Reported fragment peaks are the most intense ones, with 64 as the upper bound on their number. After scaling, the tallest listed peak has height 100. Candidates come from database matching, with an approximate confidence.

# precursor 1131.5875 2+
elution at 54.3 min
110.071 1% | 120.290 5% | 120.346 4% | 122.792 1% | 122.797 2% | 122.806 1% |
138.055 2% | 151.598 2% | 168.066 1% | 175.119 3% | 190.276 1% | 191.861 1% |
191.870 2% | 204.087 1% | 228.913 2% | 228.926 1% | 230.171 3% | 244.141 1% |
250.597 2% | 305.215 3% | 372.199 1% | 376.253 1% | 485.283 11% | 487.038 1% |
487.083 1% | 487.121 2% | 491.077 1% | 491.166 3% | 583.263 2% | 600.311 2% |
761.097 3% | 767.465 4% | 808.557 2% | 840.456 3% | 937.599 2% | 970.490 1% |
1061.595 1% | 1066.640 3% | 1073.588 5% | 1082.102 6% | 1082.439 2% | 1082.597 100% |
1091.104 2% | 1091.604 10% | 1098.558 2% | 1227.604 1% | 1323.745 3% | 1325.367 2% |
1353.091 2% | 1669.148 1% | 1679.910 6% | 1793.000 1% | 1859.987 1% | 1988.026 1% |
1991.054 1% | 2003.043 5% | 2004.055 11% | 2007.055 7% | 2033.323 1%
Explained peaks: 175.12 = y1 +R | 583.26 = y4 +IQS[+79.9663] | 376.25 = b1 +[+304.2071]-A | 808.56 = b2 +K[+304.2071] | 937.60 = b3 +E | 1066.64 = b4 +E | 1323.75 = b6 +QE | 1679.91 = b9 +LQD | 840.46 = b9²⁺ | 1793.00 = b10 +I | 244.14 = y2-H3PO4 | 372.20 = y3-H3PO4 | 485.28 = y4-H3PO4 | 600.31 = y5-H3PO4 | 970.49 = y8-H3PO4 | 1098.56 = y9-H3PO4 | 1227.60 = y10-H3PO4 | 1082.60 = prec-H3PO4²⁺ | 305.22 = tag ion
Best hit: [+304.2071]-AK[+304.2071]EEQELQDIQS[+79.9663]R (firm)
Molecular formula: C80[13C]14H159N22[15N]4O35P
Error: +2.4 ppm
Intensity explained: 58%
Bonds covered: 8 of 12
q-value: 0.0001
Species: Mus musculus
Precursor neutral mass: 2261.160 Da

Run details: The sample material stems from Mus musculus. Recorded for this sample: material: whole brain; time: postnatal day 21; extract: phosphopeptide immunoaffinity enrichment. Peptides were generated by digestion with trypsin. Setup: Orbitrap Fusion, HCD.